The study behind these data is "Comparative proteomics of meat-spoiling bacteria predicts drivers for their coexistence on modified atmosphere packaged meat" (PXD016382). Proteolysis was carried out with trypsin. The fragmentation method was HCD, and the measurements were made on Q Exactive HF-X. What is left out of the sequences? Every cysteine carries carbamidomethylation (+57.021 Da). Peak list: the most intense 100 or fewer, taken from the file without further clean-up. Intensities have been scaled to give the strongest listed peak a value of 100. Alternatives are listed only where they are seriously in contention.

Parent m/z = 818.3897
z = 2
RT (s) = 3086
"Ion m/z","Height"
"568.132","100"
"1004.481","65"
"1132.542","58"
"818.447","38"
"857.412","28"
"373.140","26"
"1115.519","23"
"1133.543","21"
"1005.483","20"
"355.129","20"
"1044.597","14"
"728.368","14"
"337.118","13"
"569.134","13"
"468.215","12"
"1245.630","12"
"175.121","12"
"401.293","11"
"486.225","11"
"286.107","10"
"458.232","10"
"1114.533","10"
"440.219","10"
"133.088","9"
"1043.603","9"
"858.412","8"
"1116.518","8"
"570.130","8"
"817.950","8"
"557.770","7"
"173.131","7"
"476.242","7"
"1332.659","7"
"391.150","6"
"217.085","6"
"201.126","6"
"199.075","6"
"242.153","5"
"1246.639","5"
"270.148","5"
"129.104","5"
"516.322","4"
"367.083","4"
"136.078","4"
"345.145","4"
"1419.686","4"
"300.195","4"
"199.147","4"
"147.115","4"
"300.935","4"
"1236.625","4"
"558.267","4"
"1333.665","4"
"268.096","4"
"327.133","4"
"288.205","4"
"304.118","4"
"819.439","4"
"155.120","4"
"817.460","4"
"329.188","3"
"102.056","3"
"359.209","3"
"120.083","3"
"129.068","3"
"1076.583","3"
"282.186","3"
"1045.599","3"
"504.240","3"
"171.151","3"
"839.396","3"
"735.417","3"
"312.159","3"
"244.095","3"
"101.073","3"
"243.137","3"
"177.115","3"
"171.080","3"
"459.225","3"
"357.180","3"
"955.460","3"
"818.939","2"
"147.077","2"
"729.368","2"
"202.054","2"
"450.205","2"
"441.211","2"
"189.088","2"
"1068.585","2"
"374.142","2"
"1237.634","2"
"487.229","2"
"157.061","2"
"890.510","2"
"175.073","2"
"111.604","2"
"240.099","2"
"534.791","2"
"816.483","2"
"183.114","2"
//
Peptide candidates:
- ESSSIQFEN(-nh3)DDLLR	medium, 75%
Neutral mass: 1634.765 Da
Labelled peaks: imm Q (101.073), a1 (102.056), imm F (120.083), int(SS-CO) (147.077), int(SS-H2O) (157.061), int(SI-CO) (173.131), int(SS) (175.073), y1 (175.121), int(SI-H2O) (183.114), a2 (189.088), b2-H2O (199.075), int(SI) (201.126), b2 (217.085), int(IQ) (242.153), b3-H2O (286.107), y2 (288.205), b3 (304.118), int(SIQ) (329.188), b4-H2O (373.140), int(FEN(-nh3)) (374.142), b4 (391.150), y3 (401.293), a5 (476.242), b5-H2O (486.225), b5-H2O M+1 (487.229), b5 (504.240), y4 (516.322), y9-H2O 2+ (557.770), y9-H2O 2+ M+1 (558.267), y6 (728.368), y6 M+1 (729.368), y7-H2O (839.396), y7 (857.412), y7 M+1 (858.412), y8 (1004.481), y8 M+1 (1005.483), y9-H2O (1114.533), y9-NH3 (1115.519), y9-NH3 M+1 (1116.518), y9 (1132.542), y9 M+1 (1133.543), y10 (1245.630), y10 M+1 (1246.639), y11 (1332.659), y11 M+1 (1333.665), y12 (1419.686)